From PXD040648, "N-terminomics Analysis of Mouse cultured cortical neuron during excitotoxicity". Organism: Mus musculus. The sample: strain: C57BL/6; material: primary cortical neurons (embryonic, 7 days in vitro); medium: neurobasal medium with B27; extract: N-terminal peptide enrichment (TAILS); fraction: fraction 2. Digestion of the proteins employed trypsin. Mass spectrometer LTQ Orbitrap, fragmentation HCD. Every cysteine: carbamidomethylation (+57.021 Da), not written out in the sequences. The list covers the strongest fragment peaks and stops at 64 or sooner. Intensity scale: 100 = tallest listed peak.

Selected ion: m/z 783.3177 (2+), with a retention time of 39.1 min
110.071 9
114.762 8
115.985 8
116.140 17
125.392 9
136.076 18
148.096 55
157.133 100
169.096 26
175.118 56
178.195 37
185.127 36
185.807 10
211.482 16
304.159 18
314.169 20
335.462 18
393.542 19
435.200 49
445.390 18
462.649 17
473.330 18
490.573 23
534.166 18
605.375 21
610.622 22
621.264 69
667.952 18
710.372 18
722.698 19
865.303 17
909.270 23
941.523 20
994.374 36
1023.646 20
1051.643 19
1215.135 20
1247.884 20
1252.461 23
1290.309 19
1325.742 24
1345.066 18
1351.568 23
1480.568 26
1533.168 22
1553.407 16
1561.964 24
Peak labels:
a2	157.13
b2	185.13
y2	304.16
b3	314.17
y3	435.20
y5	621.26
y8	994.37
y10	1252.46
y12	1480.57
Proposed peptide: (+28.03)-GVEEEEEDGEMRE [probable]
Theoretical neutral mass: 1564.6199 Da; Mass error: +0.6 ppm; Protein: Small nuclear ribonucleoprotein F (Snrpf, P62307); Taxon: Mus musculus